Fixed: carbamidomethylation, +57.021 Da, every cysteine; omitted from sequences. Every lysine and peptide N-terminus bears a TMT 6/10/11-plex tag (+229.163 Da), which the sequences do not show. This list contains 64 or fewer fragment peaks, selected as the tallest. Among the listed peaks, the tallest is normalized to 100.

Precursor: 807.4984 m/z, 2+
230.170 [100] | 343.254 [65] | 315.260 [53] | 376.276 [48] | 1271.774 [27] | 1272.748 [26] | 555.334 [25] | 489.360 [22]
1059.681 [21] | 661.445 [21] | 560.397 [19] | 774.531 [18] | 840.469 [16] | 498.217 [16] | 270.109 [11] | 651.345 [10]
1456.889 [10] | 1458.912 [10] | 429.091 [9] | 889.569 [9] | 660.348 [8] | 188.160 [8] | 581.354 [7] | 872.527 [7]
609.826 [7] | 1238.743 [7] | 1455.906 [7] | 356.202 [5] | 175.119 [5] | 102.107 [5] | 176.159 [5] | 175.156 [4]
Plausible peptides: {"LPDGLDLTALK": "99%"}
Precursor mass error: +1.0 ppm
Bond coverage: 7 of 10
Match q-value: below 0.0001
Observed mass: 1612.982 Da
Stretches of unproven order: P2-D3, G4-D6
Ions assigned:
376.276 → y1 +K
489.360 → y2 +L
560.397 → y3 +A
661.445 → y4 +T
774.531 → y5 +L
343.254 → b1 +L
555.334 → b3 +PD
840.469 → b6 +GLD
872.527 → y6-NH3
315.260 → a1
270.109 → PDG internal
498.217 → PDGLD internal
230.170 → whole tag

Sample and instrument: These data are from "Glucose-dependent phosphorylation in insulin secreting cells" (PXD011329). Sample organism: Rattus norvegicus. Sample details: strain: INS-1E; material: cell lysate; medium: Krebs-Ringer bicarbonate HEPES buffer; multiplexed conditions: high glucose 16.7 mM and low glucose 2.5 mM at 5, 30 and 60 min. Enzymatic digestion was performed using trypsin. The measurements were made on LTQ Orbitrap Elite.